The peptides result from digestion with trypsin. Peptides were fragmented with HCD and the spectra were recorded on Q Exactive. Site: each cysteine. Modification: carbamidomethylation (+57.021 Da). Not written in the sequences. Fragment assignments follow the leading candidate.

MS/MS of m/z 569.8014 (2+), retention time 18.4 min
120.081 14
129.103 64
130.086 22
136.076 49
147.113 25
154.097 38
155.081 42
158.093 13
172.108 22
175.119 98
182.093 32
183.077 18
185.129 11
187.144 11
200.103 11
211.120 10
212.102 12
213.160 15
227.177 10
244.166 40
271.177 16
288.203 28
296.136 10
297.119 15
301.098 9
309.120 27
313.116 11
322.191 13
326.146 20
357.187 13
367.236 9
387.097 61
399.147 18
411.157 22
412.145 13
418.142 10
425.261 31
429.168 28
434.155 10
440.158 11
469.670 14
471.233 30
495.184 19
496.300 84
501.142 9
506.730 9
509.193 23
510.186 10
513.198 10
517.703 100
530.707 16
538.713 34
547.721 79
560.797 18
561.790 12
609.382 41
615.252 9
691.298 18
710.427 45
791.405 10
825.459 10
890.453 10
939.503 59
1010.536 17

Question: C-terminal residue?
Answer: Residue: arginine (R).

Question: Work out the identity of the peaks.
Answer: y1 = 175.119, y2 = 288.203, y3 = 425.261, y4 = 496.300, y5 = 609.382, y6 = 710.427, y7 = 825.459, y8 = 939.503, y9 = 1010.536, b2 = 200.103, b4 = 429.168, y1-NH3 = 158.093, y2-NH3 = 271.177, b2-H2O = 182.093, b2-NH3 = 183.077, b3-H2O = 296.136, b3-NH3 = 297.119, b4-H2O = 411.157, b4-NH3 = 412.145, b5-NH3 = 513.198, a2 = 172.108, p-H2O 2+ = 560.797

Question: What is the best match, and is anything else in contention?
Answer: QANDTIAHIR
How sure: 99%

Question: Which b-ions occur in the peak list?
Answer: b2 and b4.

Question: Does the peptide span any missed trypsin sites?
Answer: The peptide contains none.

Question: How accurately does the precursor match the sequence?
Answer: With a calculated m/z of 569.8018, the error comes to -0.7 ppm.